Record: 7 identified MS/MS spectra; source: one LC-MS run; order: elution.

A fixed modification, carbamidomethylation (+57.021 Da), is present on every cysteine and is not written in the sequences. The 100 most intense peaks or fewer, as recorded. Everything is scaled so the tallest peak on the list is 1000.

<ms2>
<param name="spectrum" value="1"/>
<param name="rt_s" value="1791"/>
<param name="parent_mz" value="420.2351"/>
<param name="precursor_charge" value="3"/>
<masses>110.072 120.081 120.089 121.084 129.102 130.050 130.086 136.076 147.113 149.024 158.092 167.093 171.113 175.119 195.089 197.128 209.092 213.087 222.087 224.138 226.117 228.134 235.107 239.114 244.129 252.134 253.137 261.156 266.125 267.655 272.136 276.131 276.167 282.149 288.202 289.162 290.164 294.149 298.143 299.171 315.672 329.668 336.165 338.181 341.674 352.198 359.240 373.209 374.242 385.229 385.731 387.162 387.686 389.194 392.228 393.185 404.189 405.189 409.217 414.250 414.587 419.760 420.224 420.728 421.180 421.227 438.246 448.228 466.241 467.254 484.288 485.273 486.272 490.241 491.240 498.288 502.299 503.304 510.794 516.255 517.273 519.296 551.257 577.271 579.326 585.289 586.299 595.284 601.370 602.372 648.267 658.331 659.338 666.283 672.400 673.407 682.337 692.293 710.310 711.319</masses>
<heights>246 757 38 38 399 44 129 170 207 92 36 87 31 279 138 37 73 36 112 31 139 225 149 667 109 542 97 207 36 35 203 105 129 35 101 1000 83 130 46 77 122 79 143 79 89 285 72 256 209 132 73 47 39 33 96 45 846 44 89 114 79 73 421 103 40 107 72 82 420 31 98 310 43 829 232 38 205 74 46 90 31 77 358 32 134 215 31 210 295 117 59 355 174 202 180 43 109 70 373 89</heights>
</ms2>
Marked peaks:
ion	m/z
y1 +K	147.11
y2 +N	261.16
y3 +L	374.24
y4 +Q	502.30
y5 +V	601.37
y6 +A	672.40
y7²⁺ +P	385.23
y10²⁺ +PPG	510.79
y11²⁺ +H	579.33
b2 +TH	239.11
b3 +P	336.17
b5 +PG	490.24
b6²⁺ +P	294.15
b7 +A	658.33
b7²⁺	329.67
y1-H2O	129.10
y1-NH3	130.09
y2-NH3	244.13
y4-H2O	484.29
y4-NH3	485.27
int GPA	226.12
int PPG	252.13
int AVQ	299.17
int HPPG	389.19
int PPGPA	420.22
int PPGPAV	519.30
imm H	110.07
int PPG iso1	253.14
y7²⁺ iso1	385.73
int PPGPA iso1	421.23
y4-NH3 iso1	486.27
b5 iso1	491.24
y4 iso1	503.30
y5 iso1	602.37
b7 iso1	659.34
y6 iso1	673.41
Top hit: THPPGPAVQLNK
Conf.: high, 99%
PTMs: none
Protein: Ribosomal RNA processing protein 1 homolog B (RRP1B, Q14684)
Position in protein: 665-676

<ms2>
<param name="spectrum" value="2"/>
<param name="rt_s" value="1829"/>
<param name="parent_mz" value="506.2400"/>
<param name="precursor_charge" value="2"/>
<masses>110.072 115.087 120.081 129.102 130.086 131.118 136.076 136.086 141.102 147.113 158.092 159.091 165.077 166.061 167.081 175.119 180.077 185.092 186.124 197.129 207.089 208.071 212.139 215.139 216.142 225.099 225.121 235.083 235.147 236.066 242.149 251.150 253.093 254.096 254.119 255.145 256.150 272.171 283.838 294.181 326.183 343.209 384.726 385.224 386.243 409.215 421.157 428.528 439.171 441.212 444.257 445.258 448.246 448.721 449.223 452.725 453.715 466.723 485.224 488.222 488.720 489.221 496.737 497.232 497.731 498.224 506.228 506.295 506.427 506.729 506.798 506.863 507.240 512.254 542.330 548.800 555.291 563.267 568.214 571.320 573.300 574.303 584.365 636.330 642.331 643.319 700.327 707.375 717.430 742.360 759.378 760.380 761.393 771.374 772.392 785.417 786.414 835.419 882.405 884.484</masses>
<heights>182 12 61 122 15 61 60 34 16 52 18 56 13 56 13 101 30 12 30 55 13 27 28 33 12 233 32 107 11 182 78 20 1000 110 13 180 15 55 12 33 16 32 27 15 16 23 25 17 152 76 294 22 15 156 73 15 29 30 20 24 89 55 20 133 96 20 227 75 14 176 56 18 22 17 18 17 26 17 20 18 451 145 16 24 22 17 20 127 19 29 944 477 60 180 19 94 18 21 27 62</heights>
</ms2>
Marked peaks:
ion	m/z
y1 +R	175.12
y2 +P	272.17
y3 +A	343.21
y4 +T	444.26
y5 +E	573.30
y6 +W	759.38
y7²⁺ +H	448.72
b2 +DH	253.09
b3 +W	439.17
b4 +E	568.21
y1-NH3	158.09
y2-NH3	255.15
y3-NH3	326.18
y5-H2O	555.29
y6-NH3	742.36
b2-H2O	235.08
b3-H2O	421.16
a2	225.10
prec-H2O²⁺	497.23
imm H	110.07
imm W	159.09
b2 iso1	254.10
y2-NH3 iso1	256.15
y4 iso1	445.26
y7²⁺ iso1	449.22
prec-H2O²⁺ iso1	497.73
y5 iso1	574.30
y6 iso1	760.38
Top hit: DHWETAPR
Conf.: fairly high, 90%
PTMs: none
Protein: YLP motif-containing protein 1 (YLPM1, P49750)
Position in protein: 1985-1992

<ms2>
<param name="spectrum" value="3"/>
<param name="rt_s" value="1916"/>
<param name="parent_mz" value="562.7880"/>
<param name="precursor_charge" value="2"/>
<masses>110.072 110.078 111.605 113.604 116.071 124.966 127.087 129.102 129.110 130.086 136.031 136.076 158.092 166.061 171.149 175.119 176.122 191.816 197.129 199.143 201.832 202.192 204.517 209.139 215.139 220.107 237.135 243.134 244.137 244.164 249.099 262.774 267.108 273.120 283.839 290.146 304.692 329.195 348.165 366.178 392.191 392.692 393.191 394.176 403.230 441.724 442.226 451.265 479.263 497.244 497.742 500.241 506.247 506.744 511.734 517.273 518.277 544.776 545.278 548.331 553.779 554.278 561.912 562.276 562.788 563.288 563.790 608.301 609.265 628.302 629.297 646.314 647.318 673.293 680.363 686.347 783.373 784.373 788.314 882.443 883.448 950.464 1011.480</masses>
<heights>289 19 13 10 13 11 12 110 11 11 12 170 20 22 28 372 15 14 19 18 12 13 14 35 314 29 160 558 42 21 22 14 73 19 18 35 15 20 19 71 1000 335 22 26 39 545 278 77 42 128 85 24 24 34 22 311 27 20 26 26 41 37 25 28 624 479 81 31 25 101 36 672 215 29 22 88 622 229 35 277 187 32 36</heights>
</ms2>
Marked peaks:
ion	m/z
y1 +R	175.12
y2 +D	290.15
y3 +L	403.23
y4 +N	517.27
y5 +E	646.31
y6 +H	783.37
y6²⁺	392.19
y7 +V	882.44
y7²⁺	441.72
y8 +E	1011.48
y8²⁺	506.25
b2 +LE	243.13
b4 +VH	479.26
b5 +E	608.30
b8 +NLD	950.46
y1-NH3	158.09
y2-NH3	273.12
y5-H2O	628.30
y8-H2O²⁺	497.24
a2	215.14
a4	451.27
prec-H2O²⁺	553.78
prec²⁺	562.79
int VH-CO	209.14
int VH	237.14
int HE-H2O	249.10
int HE	267.11
int EVH-H2O	348.17
int EVH	366.18
imm H	110.07
y1 iso1	176.12
b2 iso1	244.14
y6²⁺ iso1	392.69
y6²⁺ iso2	393.19
y7²⁺ iso1	442.23
y8-H2O²⁺ iso1	497.74
y4 iso1	518.28
prec-H2O²⁺ iso1	554.28
prec²⁺ iso1	563.29
prec²⁺ iso2	563.79
y5 iso1	647.32
y6 iso1	784.37
y7 iso1	883.45
Top hit: LEVHENLDR
Conf.: high, 99%
PTMs: none
Protein: Coiled-coil domain-containing protein 85C (CCDC85C, A6NKD9)
Position in protein: 359-367

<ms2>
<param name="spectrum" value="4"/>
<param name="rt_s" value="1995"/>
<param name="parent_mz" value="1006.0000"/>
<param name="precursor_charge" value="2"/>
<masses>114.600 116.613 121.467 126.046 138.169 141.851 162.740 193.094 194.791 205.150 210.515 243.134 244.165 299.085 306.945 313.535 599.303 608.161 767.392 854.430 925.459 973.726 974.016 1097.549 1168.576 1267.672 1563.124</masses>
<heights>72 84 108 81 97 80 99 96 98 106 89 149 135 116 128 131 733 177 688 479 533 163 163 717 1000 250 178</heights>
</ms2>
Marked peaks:
ion	m/z
y2 +PK	244.17
y5 +PEE	599.30
y7 +PA	767.39
y8 +S	854.43
y9 +A	925.46
y11 +TA	1097.55
y12 +A	1168.58
y13 +V	1267.67
int LE	243.13
Top hit: AALENGSTVATAASPAPEEPK
Conf.: fairly high, 90%
PTMs: none
Protein: Neurabin-2 (PPP1R9B, Q96SB3)
Position in protein: 327-347

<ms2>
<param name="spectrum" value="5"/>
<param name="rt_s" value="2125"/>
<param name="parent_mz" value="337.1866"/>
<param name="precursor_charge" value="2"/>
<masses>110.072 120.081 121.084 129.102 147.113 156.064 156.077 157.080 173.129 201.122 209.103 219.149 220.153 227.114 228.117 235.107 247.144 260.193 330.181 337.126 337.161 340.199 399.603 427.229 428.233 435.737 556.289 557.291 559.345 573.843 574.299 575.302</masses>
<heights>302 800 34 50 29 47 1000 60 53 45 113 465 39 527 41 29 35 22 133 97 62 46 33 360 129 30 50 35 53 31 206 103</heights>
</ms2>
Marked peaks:
ion	m/z
y1 +H	156.08
y2 +A	227.11
y3 +L	340.20
y4 +S	427.23
y5 +F	574.30
b2 +VF	247.14
y2-H2O	209.10
y5-H2O	556.29
a2	219.15
int SL-CO	173.13
int SL	201.12
int FS	235.11
imm H	110.07
imm F	120.08
imm F iso1	121.08
y1 iso1	157.08
a2 iso1	220.15
y2 iso1	228.12
y4 iso1	428.23
y5-H2O iso1	557.29
y5 iso1	575.30
Top hit: VFSLAH
Conf.: high, 99%
PTMs: none
Protein: Zinc finger FYVE domain-containing protein 9 (ZFYVE9, O95405)
Position in protein: 71-76

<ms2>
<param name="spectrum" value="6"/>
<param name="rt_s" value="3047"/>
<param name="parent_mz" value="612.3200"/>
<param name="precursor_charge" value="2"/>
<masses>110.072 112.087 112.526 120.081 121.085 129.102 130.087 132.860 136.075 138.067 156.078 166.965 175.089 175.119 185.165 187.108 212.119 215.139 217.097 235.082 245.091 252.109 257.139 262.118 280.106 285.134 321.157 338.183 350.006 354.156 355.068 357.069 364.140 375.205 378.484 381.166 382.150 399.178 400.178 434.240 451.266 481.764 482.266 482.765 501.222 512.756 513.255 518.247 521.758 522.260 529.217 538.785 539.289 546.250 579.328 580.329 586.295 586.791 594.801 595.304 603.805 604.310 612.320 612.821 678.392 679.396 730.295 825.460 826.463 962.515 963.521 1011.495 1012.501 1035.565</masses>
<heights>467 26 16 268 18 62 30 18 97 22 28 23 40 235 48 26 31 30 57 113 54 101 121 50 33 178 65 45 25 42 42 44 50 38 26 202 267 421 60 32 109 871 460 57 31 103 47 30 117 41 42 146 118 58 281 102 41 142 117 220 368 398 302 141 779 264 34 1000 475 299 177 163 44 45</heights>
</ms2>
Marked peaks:
ion	m/z
y1 +R	175.12
y2 +Y	338.18
y3 +L	451.27
y4 +Q	579.33
y5 +V	678.39
y6 +F	825.46
y7 +H	962.52
y7²⁺	481.76
y8²⁺ +N	538.79
b2 +FN	262.12
b3 +H	399.18
b4 +F	546.25
y2-NH3	321.16
y3-NH3	434.24
b2-NH3	245.09
b3-H2O	381.17
b3-NH3	382.15
b4-NH3	529.22
prec-NH3²⁺	603.81
prec²⁺	612.32
int NH	252.11
int HF-CO	257.14
int HF	285.13
int FVQ	375.21
imm H	110.07
imm R-NH3	112.09
imm F	120.08
imm Y	136.08
imm F iso1	121.09
b3 iso1	400.18
y7²⁺ iso1	482.27
y7²⁺ iso2	482.77
y8²⁺ iso1	539.29
y4 iso1	580.33
prec-NH3²⁺ iso1	604.31
prec²⁺ iso1	612.82
y5 iso1	679.40
y6 iso1	826.46
y7 iso1	963.52
Top hit: FNHFVQLYR
Conf.: high, 99%
PTMs: none
Protein: Zinc finger FYVE domain-containing protein 9 (ZFYVE9, O95405)
Position in protein: 996-1004

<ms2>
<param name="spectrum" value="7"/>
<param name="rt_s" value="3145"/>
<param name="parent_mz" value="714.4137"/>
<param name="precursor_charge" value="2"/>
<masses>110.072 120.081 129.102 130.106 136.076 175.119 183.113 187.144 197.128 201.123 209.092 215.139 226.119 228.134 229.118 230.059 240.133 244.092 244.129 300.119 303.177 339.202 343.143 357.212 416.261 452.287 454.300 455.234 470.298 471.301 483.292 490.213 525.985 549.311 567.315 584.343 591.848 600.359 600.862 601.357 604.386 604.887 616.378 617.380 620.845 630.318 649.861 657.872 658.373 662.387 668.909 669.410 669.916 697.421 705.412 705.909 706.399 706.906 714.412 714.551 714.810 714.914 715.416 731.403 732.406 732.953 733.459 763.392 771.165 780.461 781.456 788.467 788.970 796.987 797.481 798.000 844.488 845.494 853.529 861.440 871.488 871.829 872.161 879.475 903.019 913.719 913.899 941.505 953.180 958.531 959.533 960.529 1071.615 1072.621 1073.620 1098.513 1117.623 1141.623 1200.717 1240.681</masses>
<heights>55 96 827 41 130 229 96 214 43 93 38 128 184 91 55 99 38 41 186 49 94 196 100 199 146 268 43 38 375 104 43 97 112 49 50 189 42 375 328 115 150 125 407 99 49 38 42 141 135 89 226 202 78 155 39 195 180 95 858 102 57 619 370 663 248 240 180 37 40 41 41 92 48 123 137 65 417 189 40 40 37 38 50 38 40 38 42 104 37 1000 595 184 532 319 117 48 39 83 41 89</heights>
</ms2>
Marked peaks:
ion	m/z
y1 +R	175.12
y2 +Q	303.18
y3 +I	416.26
y5 +SI	616.38
y6 +D	731.40
y7 +I	844.49
y8 +N	958.53
y9 +L	1071.62
y10²⁺ +K	600.36
y11²⁺ +D	657.87
b2 +LD	229.12
b3 +K	357.21
b4 +L	470.30
b5 +N	584.34
b6 +I	697.42
y8-NH3	941.51
y10-NH3²⁺	591.85
b3-H2O	339.20
b4-H2O	452.29
b5-NH3	567.32
a2	201.12
prec-H2O²⁺	705.41
prec²⁺	714.41
int LN	228.13
int DK	244.13
b4 iso1	471.30
y10²⁺ iso1	600.86
y5 iso1	617.38
y11²⁺ iso1	658.37
prec²⁺ iso1	714.91
prec²⁺ iso2	715.42
y6 iso1	732.41
y7 iso1	845.49
y8 iso1	959.53
y8 iso2	960.53
y9 iso1	1072.62
y9 iso2	1073.62
Top hit: LDKLNIDSIIQR
Conf.: high, 99%
PTMs: none
Protein: Serine/threonine-protein phosphatase PP1-gamma catalytic subunit (PPP1CC, P36873)
Position in protein: 4-15

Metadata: Organism: Homo sapiens. Fragmentation mode: HCD.